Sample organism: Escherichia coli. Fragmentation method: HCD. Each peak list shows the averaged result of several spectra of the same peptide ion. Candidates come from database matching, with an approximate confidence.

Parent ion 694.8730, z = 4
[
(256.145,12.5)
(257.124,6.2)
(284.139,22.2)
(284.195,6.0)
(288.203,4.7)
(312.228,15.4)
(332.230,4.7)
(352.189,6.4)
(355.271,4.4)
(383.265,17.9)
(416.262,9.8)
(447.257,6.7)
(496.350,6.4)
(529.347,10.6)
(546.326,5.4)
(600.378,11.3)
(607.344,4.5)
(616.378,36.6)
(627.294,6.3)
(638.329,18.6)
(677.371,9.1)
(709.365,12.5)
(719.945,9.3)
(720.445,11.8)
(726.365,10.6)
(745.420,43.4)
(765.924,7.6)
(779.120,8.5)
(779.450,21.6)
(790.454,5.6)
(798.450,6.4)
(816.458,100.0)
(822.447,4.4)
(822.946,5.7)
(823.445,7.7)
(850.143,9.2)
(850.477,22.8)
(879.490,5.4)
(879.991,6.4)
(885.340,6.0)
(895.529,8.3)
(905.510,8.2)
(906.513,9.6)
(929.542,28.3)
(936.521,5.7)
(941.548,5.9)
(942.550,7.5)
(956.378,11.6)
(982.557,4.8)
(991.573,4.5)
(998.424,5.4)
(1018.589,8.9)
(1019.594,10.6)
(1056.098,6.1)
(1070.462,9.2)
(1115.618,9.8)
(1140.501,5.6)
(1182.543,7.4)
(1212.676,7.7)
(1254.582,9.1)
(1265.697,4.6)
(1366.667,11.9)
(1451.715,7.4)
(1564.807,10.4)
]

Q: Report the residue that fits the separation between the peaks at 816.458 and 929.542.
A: That is a gap of 113.084, so it matches leucine or isoleucine (L/I) (residue mass 113.084).

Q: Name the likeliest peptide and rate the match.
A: VVLAIAN[Deamidated]DSHLMADLPWIAESIQLR, probability 0.99

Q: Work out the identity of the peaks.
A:
ion	m/z
internal-PW-CO	256.145
internal-PW	284.139
internal-VLA	284.195
y2	288.203
b3	312.228
a4	355.271
b4	383.265
y3	416.262
b5	496.350
y4	529.347
y5	616.378
b14 2+	726.365
y6	745.420
y7-H2O	798.450
y7	816.458
y8	929.542
y9	1115.618
y10	1212.676
b14	1451.715
b15	1564.807

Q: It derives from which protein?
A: Phosphoenolpyruvate carboxylase (ppc, P00864), residues 808 to 832.

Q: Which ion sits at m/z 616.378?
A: It is y5 at m/z 616.378: the last 5 residues (SIQLR), charge 1+.